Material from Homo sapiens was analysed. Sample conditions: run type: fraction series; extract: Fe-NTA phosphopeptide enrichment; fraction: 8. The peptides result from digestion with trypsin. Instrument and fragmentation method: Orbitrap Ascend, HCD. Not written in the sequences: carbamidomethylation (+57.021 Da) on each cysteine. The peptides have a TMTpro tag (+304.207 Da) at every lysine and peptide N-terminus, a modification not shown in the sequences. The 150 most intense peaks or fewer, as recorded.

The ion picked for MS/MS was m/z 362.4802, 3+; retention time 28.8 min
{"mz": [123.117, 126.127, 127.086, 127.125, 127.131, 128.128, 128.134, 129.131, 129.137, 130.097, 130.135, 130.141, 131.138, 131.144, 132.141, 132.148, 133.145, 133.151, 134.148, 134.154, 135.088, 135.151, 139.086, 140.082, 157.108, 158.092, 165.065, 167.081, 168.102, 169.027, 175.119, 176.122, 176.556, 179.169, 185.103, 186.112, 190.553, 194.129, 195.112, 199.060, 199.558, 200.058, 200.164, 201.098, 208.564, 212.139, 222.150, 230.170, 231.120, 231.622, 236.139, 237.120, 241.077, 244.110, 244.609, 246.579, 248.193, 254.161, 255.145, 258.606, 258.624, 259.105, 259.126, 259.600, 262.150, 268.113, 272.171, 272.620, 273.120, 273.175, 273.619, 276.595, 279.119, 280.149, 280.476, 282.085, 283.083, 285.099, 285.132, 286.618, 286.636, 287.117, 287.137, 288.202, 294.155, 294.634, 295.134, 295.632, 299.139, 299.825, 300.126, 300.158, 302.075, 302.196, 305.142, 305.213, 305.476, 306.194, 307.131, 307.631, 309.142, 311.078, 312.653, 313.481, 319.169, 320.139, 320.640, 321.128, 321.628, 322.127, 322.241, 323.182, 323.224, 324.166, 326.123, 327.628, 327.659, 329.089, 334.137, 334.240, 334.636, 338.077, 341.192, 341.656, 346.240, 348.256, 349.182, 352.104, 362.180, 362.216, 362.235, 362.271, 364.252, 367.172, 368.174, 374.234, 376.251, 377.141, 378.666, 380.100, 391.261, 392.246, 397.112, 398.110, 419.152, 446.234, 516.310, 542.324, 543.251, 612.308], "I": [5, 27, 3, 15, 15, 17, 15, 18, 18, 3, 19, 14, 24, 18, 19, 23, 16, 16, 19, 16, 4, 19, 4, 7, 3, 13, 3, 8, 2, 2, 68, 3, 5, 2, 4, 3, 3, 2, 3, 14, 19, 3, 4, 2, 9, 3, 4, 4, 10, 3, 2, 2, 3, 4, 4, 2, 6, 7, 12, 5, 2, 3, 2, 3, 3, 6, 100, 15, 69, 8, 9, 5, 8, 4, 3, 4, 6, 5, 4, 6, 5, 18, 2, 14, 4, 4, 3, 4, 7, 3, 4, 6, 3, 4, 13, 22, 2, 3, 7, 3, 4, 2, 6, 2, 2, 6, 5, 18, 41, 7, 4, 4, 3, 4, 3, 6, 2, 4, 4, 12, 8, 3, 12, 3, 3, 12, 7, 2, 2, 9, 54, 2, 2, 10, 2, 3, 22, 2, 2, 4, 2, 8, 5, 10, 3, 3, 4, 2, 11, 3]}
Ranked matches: not identified
Precursor neutral mass: 1084.419 Da